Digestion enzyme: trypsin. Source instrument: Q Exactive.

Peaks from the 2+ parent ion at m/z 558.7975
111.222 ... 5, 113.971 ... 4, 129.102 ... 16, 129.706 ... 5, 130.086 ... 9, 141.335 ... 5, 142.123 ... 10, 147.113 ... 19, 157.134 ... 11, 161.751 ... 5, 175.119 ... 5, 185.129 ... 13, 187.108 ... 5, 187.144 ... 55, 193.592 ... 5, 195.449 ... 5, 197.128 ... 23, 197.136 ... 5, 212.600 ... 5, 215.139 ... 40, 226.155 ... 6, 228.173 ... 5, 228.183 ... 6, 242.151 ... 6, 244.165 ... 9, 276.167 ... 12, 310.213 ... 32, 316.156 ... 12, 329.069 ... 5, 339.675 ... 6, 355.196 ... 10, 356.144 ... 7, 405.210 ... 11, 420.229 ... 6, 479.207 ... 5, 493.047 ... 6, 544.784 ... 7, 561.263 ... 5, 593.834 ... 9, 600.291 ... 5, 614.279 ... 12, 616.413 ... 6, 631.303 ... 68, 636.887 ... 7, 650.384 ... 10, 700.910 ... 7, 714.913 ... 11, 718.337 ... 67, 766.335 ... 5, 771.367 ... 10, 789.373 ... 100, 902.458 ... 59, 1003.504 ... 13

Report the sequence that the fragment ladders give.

The neutral mass is 1115.580 Da for the 2+ precursor at m/z 558.7975.

With water plus a proton (19.018) as the starting point, the y ladder from the C-terminus reads:
y1 175.119: +156.101 = R
y2 276.167: +101.048 = T
y3 405.210: +129.043 = E
y5 631.303: +226.093 = maybe E + P; order not shown
y6 718.337: +87.034 = S
y7 789.373: +71.036 = A
y8 902.458: +113.085 = L/I
y9 1003.504: +101.046 = T
Final y -> MH+: 113.08 = L/I

Result: LTLAS<gap 226.093>ETR, incomplete where a mass is shown. Read L as L or I.

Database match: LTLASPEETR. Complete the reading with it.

PE weighs 226.095, for the gap of 226.093.
Calculated mass 1115.582 Da; observed 1115.580 Da.

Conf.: 0.99
Explained peaks:
mz,ion
157.134,int LA-CO
175.119,y(1)
185.129,int LA
187.144,a(2)
197.128,b(2)-H2O
215.139,b(2)
276.167,y(2)
310.213,b(3)-H2O
316.156,y(5)++
356.144,int PEE
405.210,y(3)
614.279,y(5)-NH3
631.303,y(5)
718.337,y(6)
771.367,y(7)-H2O
789.373,y(7)
902.458,y(8)
1003.504,y(9)